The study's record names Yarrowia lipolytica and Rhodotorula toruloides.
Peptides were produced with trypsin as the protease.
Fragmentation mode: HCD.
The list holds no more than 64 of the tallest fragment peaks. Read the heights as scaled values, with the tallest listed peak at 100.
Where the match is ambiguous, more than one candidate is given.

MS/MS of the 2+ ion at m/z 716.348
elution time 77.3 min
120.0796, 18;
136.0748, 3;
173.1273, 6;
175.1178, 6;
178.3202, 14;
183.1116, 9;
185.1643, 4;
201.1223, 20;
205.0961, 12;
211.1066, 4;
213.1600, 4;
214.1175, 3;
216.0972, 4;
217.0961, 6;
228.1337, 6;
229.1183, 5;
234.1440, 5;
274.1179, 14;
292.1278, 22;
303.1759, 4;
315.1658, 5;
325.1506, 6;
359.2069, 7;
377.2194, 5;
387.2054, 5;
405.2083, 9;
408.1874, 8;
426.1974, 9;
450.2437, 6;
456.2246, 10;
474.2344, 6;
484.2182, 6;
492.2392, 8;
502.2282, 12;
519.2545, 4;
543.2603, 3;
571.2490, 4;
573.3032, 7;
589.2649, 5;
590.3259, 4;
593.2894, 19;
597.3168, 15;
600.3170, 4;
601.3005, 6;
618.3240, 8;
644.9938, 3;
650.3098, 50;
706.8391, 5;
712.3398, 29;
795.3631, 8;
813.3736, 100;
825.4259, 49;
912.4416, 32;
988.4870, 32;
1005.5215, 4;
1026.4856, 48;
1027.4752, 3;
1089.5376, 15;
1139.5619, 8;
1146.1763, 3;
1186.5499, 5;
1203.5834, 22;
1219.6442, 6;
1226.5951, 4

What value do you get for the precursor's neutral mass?
Neutral mass: 1430.681 Da; formula: (m/z − 1.00728) × 2.

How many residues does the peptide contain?
11 residues.

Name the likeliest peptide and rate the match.
EVNTYLDFFQR
Confidence in the match: 99%

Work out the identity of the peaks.
| m/z | ion |
|---|---|
| 120.0796 | immonium F |
| 136.0748 | immonium Y |
| 175.1178 | y1+ |
| 201.1223 | a2+ |
| 211.1066 | b2-H2O+ |
| 229.1183 | b2+ |
| 303.1759 | y2+ |
| 315.1658 | a3+ |
| 325.1506 | b3-H2O+ |
| 426.1974 | b4-H2O+ |
| 450.2437 | y3+ |
| 589.2649 | b5-H2O+ |
| 593.2894 | y9-H2O++ |
| 597.3168 | y4+ |
| 712.3398 | y5+ |
| 825.4259 | y6+ |
| 988.4870 | y7+ |
| 1089.5376 | y8+ |
| 1186.5499 | y9-NH3+ |
| 1203.5834 | y9+ |

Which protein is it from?
Rho GTPase activation protein domain containing protein (Rt10032_c07g3085, A0A511KFB5, Rhodotorula toruloides), residues 11 to 21 (other genes whose proteins hold it: 3).

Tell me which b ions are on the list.
b2.

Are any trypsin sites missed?
Missed sites: 0.

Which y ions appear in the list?
y1, y2, y3, y4, y5, y6, y7, y8 and y9.